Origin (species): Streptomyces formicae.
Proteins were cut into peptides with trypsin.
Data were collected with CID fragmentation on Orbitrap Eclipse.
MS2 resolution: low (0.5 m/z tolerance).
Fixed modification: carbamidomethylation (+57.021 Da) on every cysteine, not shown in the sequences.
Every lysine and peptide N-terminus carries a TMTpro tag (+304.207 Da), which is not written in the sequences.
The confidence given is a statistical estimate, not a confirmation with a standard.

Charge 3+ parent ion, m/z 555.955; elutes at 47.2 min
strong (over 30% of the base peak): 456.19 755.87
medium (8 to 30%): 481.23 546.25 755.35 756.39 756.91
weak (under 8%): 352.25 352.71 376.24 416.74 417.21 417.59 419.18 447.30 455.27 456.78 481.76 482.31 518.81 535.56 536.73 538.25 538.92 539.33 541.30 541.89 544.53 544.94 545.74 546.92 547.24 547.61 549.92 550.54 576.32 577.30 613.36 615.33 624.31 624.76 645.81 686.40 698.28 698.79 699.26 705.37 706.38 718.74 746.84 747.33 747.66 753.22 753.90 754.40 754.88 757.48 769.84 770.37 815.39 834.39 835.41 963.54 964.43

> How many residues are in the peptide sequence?
The peptide is 12 residues long.

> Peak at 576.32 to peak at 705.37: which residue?
Gap of 129.05 observed, consistent with residue mass 129.04 for glutamate (E).

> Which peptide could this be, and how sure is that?
AAEEEEAGRFPR, 99%

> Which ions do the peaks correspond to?
352.25 = y6^2+, 416.74 = y7^2+ +E, 481.23 = y8^2+ +E, 447.30 = b2 +AA, 576.32 = b3 +E, 705.37 = b4 +E, 834.39 = b5 +E, 963.54 = b6 +E, 546.25 = b8^2+ or y9^2+, 577.30 = b3 isotope, 706.38 = b4 isotope, 835.41 = b5 isotope, 964.43 = b6 isotope

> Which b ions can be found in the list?
b2, b3, b4, b5 and b6.